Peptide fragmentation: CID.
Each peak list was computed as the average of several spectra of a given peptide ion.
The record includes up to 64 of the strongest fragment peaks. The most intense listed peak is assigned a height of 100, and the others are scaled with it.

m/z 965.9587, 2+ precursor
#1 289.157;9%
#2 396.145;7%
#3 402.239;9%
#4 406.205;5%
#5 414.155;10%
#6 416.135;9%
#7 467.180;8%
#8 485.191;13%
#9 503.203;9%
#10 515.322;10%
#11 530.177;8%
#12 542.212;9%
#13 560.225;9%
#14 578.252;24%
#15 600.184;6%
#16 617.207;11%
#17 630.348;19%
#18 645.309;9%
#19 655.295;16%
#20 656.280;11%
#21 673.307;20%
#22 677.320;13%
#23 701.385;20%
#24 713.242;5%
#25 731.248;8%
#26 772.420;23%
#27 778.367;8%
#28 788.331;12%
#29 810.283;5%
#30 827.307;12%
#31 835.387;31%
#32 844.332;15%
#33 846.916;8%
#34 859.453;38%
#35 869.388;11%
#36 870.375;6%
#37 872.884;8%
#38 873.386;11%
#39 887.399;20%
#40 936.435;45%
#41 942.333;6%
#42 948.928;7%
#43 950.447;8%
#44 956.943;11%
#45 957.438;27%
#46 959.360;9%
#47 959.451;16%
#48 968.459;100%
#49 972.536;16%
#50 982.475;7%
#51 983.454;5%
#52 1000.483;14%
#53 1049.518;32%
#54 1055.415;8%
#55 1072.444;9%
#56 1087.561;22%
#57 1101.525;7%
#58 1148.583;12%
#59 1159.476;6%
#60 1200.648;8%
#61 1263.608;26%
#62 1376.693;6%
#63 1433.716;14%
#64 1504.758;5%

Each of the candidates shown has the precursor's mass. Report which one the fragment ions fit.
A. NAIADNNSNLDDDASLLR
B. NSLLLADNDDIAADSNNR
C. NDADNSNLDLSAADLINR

Option C.

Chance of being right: 0.99
Peak assignments:
y2: 289.16
y3: 402.24
b4: 416.14
y4: 515.32
b5: 530.18
b6-NH3: 600.18
b6: 617.21
y5: 630.35
y6: 701.39
b7-H2O: 713.24
b7: 731.25
y7: 772.42
b8-NH3: 827.31
b8: 844.33
y8: 859.45
b9-NH3: 942.33
p-H2O(2+): 956.94
p-NH3(2+): 957.44
b9: 959.36
y9: 972.54
b10-NH3: 1055.42
b10: 1072.44
y10: 1087.56
b11: 1159.48
y11: 1200.65